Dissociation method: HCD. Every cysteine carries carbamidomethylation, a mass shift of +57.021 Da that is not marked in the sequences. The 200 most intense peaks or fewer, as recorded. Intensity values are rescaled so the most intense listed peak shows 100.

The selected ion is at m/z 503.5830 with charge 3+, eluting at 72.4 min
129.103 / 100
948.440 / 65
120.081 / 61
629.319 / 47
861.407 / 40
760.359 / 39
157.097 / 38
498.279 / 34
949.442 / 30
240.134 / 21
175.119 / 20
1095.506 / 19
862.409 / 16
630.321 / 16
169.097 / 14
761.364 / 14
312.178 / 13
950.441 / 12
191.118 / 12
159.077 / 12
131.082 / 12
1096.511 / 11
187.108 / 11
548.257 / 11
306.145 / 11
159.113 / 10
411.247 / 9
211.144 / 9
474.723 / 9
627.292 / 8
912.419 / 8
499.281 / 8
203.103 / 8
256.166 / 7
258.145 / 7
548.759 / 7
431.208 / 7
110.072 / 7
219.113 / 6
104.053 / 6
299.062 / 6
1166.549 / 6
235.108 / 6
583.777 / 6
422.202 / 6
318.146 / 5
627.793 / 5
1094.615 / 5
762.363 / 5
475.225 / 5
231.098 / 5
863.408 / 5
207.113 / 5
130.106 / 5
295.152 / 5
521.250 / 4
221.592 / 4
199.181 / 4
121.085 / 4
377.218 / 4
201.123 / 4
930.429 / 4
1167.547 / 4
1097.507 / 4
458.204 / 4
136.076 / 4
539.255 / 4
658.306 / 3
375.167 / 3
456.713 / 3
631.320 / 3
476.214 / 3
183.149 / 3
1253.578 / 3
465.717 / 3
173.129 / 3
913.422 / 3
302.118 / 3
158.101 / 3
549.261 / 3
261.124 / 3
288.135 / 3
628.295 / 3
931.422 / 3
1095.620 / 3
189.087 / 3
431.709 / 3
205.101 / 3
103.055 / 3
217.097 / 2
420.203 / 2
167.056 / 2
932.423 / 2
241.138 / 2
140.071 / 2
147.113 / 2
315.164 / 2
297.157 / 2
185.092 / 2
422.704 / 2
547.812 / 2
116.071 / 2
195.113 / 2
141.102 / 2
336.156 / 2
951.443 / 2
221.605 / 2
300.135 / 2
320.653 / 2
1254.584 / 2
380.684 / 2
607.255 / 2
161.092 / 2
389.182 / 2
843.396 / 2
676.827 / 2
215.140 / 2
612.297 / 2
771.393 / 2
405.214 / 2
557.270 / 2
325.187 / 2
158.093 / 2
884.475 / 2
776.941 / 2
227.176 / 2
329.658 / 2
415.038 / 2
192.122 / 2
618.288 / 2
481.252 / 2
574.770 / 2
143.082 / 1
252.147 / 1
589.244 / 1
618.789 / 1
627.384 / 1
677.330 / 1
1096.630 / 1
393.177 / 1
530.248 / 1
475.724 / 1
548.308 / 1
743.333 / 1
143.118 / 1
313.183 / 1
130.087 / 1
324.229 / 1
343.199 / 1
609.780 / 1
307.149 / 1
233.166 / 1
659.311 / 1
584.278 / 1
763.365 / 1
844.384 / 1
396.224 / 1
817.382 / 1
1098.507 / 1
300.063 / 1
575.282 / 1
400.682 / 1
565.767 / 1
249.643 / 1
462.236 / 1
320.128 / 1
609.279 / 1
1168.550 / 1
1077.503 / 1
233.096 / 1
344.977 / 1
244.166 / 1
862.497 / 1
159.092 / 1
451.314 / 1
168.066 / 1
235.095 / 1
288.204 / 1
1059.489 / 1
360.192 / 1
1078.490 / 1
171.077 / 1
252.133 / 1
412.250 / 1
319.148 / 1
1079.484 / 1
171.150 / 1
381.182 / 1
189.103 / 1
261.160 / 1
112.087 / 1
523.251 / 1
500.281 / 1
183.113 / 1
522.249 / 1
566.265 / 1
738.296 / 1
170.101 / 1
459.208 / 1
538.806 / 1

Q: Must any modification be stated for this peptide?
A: No reportable modification.

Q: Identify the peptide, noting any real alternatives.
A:
1. GVVSAFSTMMSVHR	very high, 99%

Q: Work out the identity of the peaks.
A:
m/z 104.05: immonium M
m/z 110.07: immonium H
m/z 112.09: immonium R-17
m/z 120.08: immonium F
m/z 121.09: immonium F 13C
m/z 129.10: a2
m/z 130.11: a2 13C
m/z 131.08: int SA-28
m/z 157.10: b2
m/z 158.09: y1-17
m/z 158.10: b2 13C
m/z 159.08: int SA
m/z 159.11: int VS-28
m/z 161.09: int ST-28
m/z 169.10: int VS-18
m/z 170.10: int VS-18 13C
m/z 171.08: int ST-18
m/z 175.12: y1
m/z 187.11: int VS
m/z 189.09: int ST
m/z 191.12: int AF-28
m/z 192.12: int AF-28 13C
m/z 205.10: int TM-28
m/z 207.11: int FS-28
m/z 217.10: int FS-18
m/z 219.11: int AF
m/z 233.10: int TM
m/z 235.11: int FS
m/z 240.13: int VSA-18
m/z 241.14: int VSA-18 13C
m/z 249.64: y4^2
m/z 256.17: b3
m/z 258.15: int VSA
m/z 288.14: int SAF-18
m/z 295.15: y2-17
m/z 300.14: int MSV-18
m/z 302.12: int STM-18
m/z 306.15: int SAF
m/z 307.15: int SAF 13C
m/z 312.18: y2
m/z 313.18: y2 13C
m/z 315.16: y5^2
m/z 318.15: int MSV
m/z 319.15: int MSV 13C
m/z 320.13: int STM
m/z 325.19: b4-18
m/z 336.16: int FST
m/z 343.20: b4
m/z 380.68: y6^2
m/z 381.18: y6^2 13C
m/z 393.18: int SAFS
m/z 396.22: b5-18
m/z 405.21: int VSAF
m/z 411.25: y3
m/z 412.25: y3 13C
m/z 422.20: y7-18^2
m/z 422.70: y7-18^2 13C
m/z 431.21: y7^2
m/z 431.71: y7^2 13C
m/z 465.72: y8-18^2
m/z 474.72: y8^2
m/z 475.23: y8^2 13C
m/z 475.72: y8^2 13C2
m/z 481.25: y4-17
m/z 498.28: y4
m/z 499.28: y4 13C
m/z 500.28: y4 13C2
m/z 539.26: y9-18^2
m/z 548.26: y9^2
m/z 548.76: y9^2 13C
m/z 549.26: y9^2 13C2
m/z 574.77: y10-18^2
m/z 583.78: y10^2
m/z 584.28: y10^2 13C
m/z 612.30: y5-17
m/z 618.29: y11-18^2
m/z 618.79: y11-18^2 13C
m/z 627.29: y11^2
m/z 627.79: y11^2 13C
m/z 628.30: y11^2 13C2
m/z 629.32: y5
m/z 630.32: y5 13C
m/z 631.32: y5 13C2
m/z 676.83: y12^2
m/z 677.33: y12^2 13C
m/z 743.33: y6-17
m/z 760.36: y6
m/z 761.36: y6 13C
m/z 762.36: y6 13C2
m/z 763.37: y6 13C3
m/z 843.40: y7-18
m/z 844.38: y7-17
m/z 861.41: y7
m/z 862.41: y7 13C
m/z 863.41: y7 13C2
m/z 930.43: y8-18
m/z 948.44: y8
m/z 949.44: y8 13C
m/z 950.44: y8 13C2
m/z 951.44: y8 13C3
m/z 1077.50: y9-18
m/z 1078.49: y9-17
m/z 1079.48: y9-17 13C
m/z 1095.51: y9
m/z 1096.51: y9 13C
m/z 1097.51: y9 13C2
m/z 1098.51: y9 13C3
m/z 1166.55: y10
m/z 1167.55: y10 13C
m/z 1168.55: y10 13C2
m/z 1253.58: y11
m/z 1254.58: y11 13C

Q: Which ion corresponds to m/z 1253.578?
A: m/z 1253.578 is assigned as y11, that is, the last 11 residues (SAFSTMMSVHR), charge 1+.

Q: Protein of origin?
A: ATP synthase peripheral stalk subunit OSCP, mitochondrial (ATP5PO, P48047), residues 123 to 136.

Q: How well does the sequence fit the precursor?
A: Using the theoretical m/z of 503.5831, one obtains an error of -0.3 ppm.

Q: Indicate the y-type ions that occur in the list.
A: y1, y2, y3, y4, y5, y6, y7, y8, y9, y10, y11 and y12.